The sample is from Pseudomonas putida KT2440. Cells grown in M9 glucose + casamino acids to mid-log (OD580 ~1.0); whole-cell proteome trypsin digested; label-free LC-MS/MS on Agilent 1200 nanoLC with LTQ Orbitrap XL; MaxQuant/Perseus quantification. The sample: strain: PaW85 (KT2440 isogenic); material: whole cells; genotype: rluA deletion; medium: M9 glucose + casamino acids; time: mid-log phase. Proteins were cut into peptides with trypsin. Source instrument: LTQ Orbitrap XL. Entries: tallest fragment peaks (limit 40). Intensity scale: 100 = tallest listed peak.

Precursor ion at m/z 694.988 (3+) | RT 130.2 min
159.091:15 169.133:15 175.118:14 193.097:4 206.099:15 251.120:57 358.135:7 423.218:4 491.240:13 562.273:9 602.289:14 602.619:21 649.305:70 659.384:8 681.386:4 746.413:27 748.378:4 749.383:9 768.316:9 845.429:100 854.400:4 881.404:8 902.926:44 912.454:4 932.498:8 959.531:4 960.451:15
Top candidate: QYTDPYLNQDPVSAGC[Carbamidomethyl]VR
Match confidence: near certain, 99%
Modifications: carbamidomethylation on C16 | Elemental formula: C89H135N25O31S | Calculated monoisotopic mass: 2081.9477 Da | Cleavages seen: 9 of 17 | Protein match: Iron-sulfur cluster carrier protein (mrp, Q88NV6) | Location: 15-32 | Protein's organism: Pseudomonas putida
Ion assignments: y8 = 845.429 | y6 = 649.305 | y9 = 960.451 | y1 = 175.118 | y4 = 491.240 | y5 = 562.273 | b6 = 768.316 | b7 = 881.404 | internal NQD = 358.135 | y8(2+) = 423.218 | y7 = 748.378